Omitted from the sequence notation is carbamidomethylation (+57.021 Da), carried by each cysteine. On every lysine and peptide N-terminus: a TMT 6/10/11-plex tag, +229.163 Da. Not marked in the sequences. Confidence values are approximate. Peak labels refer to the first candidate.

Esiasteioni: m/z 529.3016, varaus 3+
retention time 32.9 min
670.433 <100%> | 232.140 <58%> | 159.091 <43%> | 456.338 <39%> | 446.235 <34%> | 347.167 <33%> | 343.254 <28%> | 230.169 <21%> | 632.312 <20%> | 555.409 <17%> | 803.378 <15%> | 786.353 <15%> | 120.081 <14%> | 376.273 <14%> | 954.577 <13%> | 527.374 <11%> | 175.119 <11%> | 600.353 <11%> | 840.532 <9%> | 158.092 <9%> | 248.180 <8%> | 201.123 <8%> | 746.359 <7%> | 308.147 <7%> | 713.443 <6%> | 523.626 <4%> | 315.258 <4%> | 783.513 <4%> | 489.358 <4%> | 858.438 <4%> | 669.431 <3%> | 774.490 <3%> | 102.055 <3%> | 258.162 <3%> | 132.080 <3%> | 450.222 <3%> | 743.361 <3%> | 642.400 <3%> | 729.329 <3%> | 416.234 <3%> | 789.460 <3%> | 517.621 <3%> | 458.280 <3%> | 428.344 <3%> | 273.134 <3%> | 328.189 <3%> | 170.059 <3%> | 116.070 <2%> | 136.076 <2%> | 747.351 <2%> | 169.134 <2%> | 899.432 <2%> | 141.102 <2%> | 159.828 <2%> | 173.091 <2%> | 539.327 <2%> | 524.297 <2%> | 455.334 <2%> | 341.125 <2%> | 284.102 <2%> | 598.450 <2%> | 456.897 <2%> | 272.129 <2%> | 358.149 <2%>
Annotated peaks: 175.12 -> y1 +R, 232.14 -> y2 +G, 347.17 -> y3 +D, 446.24 -> y4 +V, 632.31 -> y5 +W, 746.36 -> y6 +N, 803.38 -> y7 +G, 343.25 -> b1 +L, 456.34 -> b2 +L, 555.41 -> b3 +V, 670.43 -> b4 +D, 783.51 -> b5 +I, 840.53 -> b6 +G, 954.58 -> b7 +N, 158.09 -> y1-NH3, 308.15 -> y5-NH3 2+, 729.33 -> y6-NH3, 786.35 -> y7-NH3, 899.43 -> y8-NH3, 450.22 -> y8-NH3 2+, 315.26 -> a1, 428.34 -> a2, 523.63 -> precursor-NH3 3+, 358.15 -> int. GNW, 159.09 -> imm. W, 230.17 -> intact tag
Likeliest peptide: LLVDIGNWVDGR (confident)
Calculated mass: 1584.8827 Da; Error: +0.2 ppm; Explained intensity: 77%; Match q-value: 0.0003; Protein's organism: Qipengyuania flava; Order not shown by the fragments: none

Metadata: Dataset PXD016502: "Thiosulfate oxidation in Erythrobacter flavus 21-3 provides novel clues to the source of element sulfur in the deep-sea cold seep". The biological material was derived from Qipengyuania flava. Conditions of this sample: strain: 21-3; genome: CP032228; material: cells; genotype: wild type; medium: 2216E marine broth in artificial seawater. The digestion used trypsin. Instrument: Q Exactive Plus (fragmentation by HCD).